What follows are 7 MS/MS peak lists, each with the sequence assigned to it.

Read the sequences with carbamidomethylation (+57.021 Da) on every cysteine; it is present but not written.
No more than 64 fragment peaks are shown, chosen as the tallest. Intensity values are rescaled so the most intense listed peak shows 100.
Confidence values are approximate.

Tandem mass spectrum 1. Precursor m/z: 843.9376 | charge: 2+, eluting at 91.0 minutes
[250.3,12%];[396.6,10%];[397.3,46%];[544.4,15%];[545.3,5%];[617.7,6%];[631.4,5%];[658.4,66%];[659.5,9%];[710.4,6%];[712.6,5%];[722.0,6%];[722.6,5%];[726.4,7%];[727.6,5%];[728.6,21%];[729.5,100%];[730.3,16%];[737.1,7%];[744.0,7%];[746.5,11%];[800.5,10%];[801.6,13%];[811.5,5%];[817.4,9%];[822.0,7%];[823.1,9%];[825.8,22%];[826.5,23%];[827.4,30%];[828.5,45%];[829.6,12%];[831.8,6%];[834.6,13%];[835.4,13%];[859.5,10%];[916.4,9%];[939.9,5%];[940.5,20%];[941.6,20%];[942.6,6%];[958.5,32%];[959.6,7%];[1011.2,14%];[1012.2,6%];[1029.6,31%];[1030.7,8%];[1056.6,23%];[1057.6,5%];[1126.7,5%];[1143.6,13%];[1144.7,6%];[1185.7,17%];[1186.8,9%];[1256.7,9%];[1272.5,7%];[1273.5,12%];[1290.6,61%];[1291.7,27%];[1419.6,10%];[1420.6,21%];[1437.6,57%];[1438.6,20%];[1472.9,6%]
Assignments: 729.5 [y6] | 658.4 [y5] | 1290.6 [b12] | 1437.6 [b13] | 397.3 [y3] | 828.5 [y7] | 958.5 [b9] | 1029.6 [b10] | 1291.7 [b12 isotope] | 1056.6 [y9] | 1420.6 [b13-17] | 940.5 [b9-18] | 941.6 [y8] | 1438.6 [b13 isotope] | 1185.7 [y10] | 730.3 [y6 isotope] | 544.4 [y4] | 1143.6 [b11] | 829.6 [y7 isotope] | 250.3 [y2] | 746.5 [b7] | 859.5 [b8] | 1186.8 [y10 isotope] | 659.5 [y5 isotope] | 1256.7 [y11] | 1030.7 [b10 isotope] | 959.6 [b9 isotope] | 1272.5 [b12-18] | 737.1 [y13^2+] | 942.6 [y8 isotope] | 1144.7 [b11 isotope] | 545.3 [y4 isotope] | 1126.7 [b11-17] | 1057.6 [y9 isotope] | 811.5 [y7-17] | 631.4 [b6]
First choice: ITSEAEDLVANFFPK(+6)
Posterior probability: 0.99
Competing matches: none close
Precursor error: -0.1 ppm; Cleavages seen: 11 of 14; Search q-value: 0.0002; Source protein: Proteasome activator complex subunit 3 (Psme3, P61290)

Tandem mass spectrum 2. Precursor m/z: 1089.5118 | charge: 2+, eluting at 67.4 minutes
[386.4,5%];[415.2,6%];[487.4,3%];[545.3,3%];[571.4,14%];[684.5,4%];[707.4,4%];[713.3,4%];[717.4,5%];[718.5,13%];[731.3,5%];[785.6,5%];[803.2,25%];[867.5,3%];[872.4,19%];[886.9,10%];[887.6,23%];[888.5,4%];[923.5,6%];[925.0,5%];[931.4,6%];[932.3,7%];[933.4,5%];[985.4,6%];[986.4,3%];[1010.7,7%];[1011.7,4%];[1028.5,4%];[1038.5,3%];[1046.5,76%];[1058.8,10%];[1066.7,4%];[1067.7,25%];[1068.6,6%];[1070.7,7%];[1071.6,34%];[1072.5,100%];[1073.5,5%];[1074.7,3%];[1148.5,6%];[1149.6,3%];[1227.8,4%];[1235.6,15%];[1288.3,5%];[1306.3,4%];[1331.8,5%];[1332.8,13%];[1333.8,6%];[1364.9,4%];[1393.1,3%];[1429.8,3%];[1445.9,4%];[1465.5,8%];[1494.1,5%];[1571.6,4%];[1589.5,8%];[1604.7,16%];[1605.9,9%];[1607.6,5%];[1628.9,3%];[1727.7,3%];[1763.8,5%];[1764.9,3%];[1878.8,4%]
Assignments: 872.4 [y8] | 1235.6 [y11] | 571.4 [y5] | 1465.5 [y13] | 985.4 [y9] | 1148.5 [y10] | 415.2 [y3] | 1607.6 [b14] | 1763.8 [b16] | 1878.8 [b17] | 713.3 [b6] | 986.4 [y9 isotope] | 1764.9 [b16 isotope] | 1149.6 [y10 isotope]
First choice: FADDTYTESYISTIGVDFK(+6)
Posterior probability: 0.99
Competing matches: none close
Precursor error: -2.6 ppm; Cleavages seen: 8 of 18; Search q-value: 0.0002

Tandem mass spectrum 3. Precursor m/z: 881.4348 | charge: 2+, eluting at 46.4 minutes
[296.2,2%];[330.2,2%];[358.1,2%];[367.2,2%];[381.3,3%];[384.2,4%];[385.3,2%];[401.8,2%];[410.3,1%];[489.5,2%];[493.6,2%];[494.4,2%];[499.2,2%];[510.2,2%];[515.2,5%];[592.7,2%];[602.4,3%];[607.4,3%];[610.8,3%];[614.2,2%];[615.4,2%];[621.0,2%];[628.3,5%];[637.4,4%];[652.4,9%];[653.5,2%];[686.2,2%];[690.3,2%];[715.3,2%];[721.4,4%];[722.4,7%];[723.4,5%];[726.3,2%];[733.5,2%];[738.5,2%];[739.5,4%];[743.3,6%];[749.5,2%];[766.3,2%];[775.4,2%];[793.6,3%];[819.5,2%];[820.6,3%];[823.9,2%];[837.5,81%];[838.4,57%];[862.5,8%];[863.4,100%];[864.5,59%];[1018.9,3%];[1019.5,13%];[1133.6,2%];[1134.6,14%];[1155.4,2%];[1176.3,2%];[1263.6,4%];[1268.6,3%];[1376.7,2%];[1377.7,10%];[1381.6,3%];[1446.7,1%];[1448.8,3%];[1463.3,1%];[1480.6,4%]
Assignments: 1134.6 [y9] | 1019.5 [y8] | 1377.7 [y11] | 743.3 [b7] | 628.3 [b6] | 1263.6 [y10] | 1480.6 [b13] | 1448.8 [y12] | 1268.6 [b11] | 607.4 [y5] | 793.6 [y6] | 381.3 [y3] | 1381.6 [b12] | 1155.4 [b10] | 296.2 [b3-18] | 726.3 [b7-17] | 367.2 [b4-18] | 499.2 [b5]
First choice: DPTANEDPEWILVEK(+6)
Posterior probability: 0.90
Competing matches: none close
Precursor error: -0.8 ppm; Cleavages seen: 10 of 14; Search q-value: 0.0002; Source protein: Reticulocalbin-2 (Rcn2, Q8BP92)

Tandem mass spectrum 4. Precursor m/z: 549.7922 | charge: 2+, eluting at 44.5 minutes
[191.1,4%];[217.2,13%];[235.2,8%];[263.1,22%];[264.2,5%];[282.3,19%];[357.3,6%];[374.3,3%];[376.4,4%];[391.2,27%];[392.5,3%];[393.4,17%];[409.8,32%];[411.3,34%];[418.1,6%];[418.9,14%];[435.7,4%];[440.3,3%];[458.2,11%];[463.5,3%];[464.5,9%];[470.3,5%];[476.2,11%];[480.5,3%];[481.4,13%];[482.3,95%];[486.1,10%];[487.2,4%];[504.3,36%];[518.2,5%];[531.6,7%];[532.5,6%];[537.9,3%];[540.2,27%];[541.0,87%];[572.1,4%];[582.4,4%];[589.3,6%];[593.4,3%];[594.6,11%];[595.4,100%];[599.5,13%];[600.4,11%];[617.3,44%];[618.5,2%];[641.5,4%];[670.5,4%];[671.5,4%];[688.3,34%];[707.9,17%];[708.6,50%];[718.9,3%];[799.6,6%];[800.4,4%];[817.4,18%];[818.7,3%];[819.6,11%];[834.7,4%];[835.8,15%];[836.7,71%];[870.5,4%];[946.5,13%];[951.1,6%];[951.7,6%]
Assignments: 595.4 [y5] | 482.3 [y4] | 541.0 [precursor-18^2+] | 708.6 [y6] | 617.3 [b5] | 504.3 [b4] | 411.3 [y3] | 688.3 [b6] | 391.2 [b3] | 263.1 [b2] | 282.3 [y2] | 817.4 [b7] | 418.9 [y7^2+] | 946.5 [b8] | 476.2 [y8^2+ or a4] | 235.2 [a2] | 589.3 [a5] | 799.6 [b7-18] | 670.5 [b6-18] | 374.3 [b3-17] | 618.5 [b5 isotope]
First choice: FDQLLAEEK(+6)
Posterior probability: 0.99
Competing matches: none close
Precursor error: -0.2 ppm; Cleavages seen: 7 of 8; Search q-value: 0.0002

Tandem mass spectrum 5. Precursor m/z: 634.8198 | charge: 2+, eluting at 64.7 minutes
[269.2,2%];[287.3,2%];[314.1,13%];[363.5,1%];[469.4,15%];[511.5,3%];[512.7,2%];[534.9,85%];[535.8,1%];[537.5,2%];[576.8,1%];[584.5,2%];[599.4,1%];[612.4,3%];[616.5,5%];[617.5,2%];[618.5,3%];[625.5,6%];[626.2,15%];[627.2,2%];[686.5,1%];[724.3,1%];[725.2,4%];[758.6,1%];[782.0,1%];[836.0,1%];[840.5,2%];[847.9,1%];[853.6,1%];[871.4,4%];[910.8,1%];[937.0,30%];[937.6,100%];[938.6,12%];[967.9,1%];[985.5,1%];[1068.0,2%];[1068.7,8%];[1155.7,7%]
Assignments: 937.6 [y8] | 534.9 [y9^2+] | 469.4 [y8^2+] | 314.1 [b3-18] | 938.6 [y8 isotope] | 1068.7 [y9] | 1155.7 [y10] | 625.5 [b6-18] | 871.4 [b8] | 511.5 [y4]
First choice: ISMPDVDLNMK(+6)
Posterior probability: 0.99
Competing matches: none close
Precursor error: +0.2 ppm; Cleavages seen: 5 of 10; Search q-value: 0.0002; Source protein: AHNAK nucleoprotein (Ahnak, E9Q616)

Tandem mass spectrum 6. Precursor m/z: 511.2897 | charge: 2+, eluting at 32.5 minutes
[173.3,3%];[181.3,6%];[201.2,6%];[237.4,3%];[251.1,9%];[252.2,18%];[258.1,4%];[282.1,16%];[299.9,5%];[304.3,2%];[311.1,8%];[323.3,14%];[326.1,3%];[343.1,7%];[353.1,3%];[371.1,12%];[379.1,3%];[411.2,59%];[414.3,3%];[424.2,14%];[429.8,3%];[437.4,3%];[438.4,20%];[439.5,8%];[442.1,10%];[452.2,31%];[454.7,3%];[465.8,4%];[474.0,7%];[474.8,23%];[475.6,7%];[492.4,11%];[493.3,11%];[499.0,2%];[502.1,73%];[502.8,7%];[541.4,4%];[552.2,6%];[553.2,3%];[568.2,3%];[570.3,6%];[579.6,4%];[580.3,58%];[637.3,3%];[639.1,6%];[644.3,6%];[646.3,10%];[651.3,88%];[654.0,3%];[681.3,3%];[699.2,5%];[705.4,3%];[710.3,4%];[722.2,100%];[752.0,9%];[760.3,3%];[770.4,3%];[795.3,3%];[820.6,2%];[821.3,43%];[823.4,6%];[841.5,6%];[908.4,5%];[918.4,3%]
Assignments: 722.2 [y7] | 651.3 [y6] | 502.1 [precursor-18^2+] | 411.2 [y8^2+] | 580.3 [y5] | 821.3 [y8] | 452.2 [y4] | 252.2 [y2] | 282.1 [b3-18] | 424.2 [b5-18] | 323.3 [y3] | 371.1 [b4] | 442.1 [b5] | 343.1 [a4] | 841.5 [b9] | 552.2 [b6-18] | 570.3 [b6] | 201.2 [b2] | 823.4 [b9-18] | 908.4 [y9] | 699.2 [b7] | 454.7 [y9^2+] | 681.3 [b7-18] | 353.1 [b4-18] | 770.4 [b8] | 705.4 [y7-17] | 326.1 [y6^2+]
First choice: LSVAAQEAAR(+6)
Posterior probability: 0.99
Competing matches: none close
Precursor error: -1.1 ppm; Cleavages seen: 9 of 9; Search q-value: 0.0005; Source protein: Plectin (Plec, Q9QXS1)

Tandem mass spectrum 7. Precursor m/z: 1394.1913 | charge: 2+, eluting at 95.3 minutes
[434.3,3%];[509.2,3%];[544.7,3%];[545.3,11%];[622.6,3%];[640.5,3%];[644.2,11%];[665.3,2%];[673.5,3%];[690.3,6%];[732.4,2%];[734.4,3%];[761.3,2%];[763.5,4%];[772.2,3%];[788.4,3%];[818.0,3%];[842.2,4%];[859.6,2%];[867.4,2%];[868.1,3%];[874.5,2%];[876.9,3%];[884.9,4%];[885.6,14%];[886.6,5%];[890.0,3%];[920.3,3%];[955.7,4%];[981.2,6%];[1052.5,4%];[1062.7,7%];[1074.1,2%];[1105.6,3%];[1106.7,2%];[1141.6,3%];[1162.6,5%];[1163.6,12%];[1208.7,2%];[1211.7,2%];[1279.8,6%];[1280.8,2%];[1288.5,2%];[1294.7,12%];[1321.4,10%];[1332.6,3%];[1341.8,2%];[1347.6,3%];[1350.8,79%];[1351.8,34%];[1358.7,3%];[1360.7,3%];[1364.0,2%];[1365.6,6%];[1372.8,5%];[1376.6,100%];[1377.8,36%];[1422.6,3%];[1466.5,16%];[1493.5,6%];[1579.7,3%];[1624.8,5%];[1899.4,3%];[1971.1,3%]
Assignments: 1466.5 [y15] | 1294.7 [y13] | 1163.6 [y12] | 1321.4 [b11] | 1365.6 [y14] | 1624.8 [b14] | 434.3 [y4] | 1422.6 [b12] | 734.4 [y7] | 1971.1 [y19] | 1347.6 [y14-18] | 1579.7 [y16] | 1208.7 [b10]
First choice: IVEFLQSFDEITAMTGDGVNDAPALK(+6)
Posterior probability: 0.90
Competing matches: none close
Precursor error: -3.6 ppm; Cleavages seen: 8 of 25; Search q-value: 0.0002; Source protein: Sarcoplasmic/endoplasmic reticulum calcium ATPase 2 (Atp2a2, O55143)

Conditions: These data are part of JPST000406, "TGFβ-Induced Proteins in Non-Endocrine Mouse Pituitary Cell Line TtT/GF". Sample source (organism): Mus musculus. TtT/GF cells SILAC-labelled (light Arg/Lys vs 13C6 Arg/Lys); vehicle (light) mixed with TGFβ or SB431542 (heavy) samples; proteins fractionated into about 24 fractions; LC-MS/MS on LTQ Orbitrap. Proteolysis was carried out with trypsin. Note that the instrument was LTQ Orbitrap. Low-resolution MS/MS; allow 0.5 m/z on fragment masses.